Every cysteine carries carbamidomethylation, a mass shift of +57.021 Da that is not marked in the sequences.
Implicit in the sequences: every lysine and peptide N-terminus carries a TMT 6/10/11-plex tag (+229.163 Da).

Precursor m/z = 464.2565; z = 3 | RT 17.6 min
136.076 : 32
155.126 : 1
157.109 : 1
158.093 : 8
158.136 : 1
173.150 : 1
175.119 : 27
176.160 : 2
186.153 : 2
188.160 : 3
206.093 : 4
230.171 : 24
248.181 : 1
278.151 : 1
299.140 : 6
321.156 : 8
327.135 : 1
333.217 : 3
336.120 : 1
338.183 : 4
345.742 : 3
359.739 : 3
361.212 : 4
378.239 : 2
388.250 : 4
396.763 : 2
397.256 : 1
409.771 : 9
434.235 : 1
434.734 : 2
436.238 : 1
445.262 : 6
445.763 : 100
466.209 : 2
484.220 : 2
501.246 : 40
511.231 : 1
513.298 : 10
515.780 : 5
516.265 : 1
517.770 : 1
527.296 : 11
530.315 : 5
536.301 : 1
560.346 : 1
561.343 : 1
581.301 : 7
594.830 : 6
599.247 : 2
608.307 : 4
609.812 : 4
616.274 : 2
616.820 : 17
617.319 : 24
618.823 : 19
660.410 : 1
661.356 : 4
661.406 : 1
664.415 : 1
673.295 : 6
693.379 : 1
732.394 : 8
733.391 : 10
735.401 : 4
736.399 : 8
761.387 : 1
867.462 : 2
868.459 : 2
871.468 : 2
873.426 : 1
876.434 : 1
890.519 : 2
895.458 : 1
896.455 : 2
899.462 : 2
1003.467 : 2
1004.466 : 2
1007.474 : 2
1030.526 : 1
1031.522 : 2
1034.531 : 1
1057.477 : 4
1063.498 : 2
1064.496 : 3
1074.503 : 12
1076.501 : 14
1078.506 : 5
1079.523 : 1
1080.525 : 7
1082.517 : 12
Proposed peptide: MKGDYYR
How sure: 99%
Mods: only the fixed ones | Elemental formula: C57[13C]8H101N13[15N]2O16S | Calculated monoisotopic mass: 1389.7481 Da | Mass error: -0.3 ppm | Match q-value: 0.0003 | Measured neutral mass: 1389.748 Da
Fragment matches: Imm-Y (136.076) | y1-H2O+ (157.109) | y1-NH3+ (158.093) | y1+ (175.119) | whole tag (230.171) | int. YY-CO (299.140) | y2-NH3+ (321.156) | int. YY (327.135) | a1+ (333.217) | int. GDY (336.120) | y2+ (338.183) | b2++ (359.739) | b1+ (361.212) | b3++ (388.250) | b4++ (445.763) | y3-NH3+ (484.220) | y3+ (501.246) | y6++ (515.780) | b5++ (527.296) | int. KGD (530.315) | y4-NH3+ (599.247) | y4+ (616.274) | y5+ (673.295) | int. KGDY (693.379) | b4+ (890.519)

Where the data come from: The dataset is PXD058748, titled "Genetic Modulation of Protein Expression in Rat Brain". The sample comes from Rattus norvegicus. Conditions of this sample: material: whole brain. The digesting enzyme was trypsin. MS/MS on Orbitrap Fusion, fragmentation by HCD.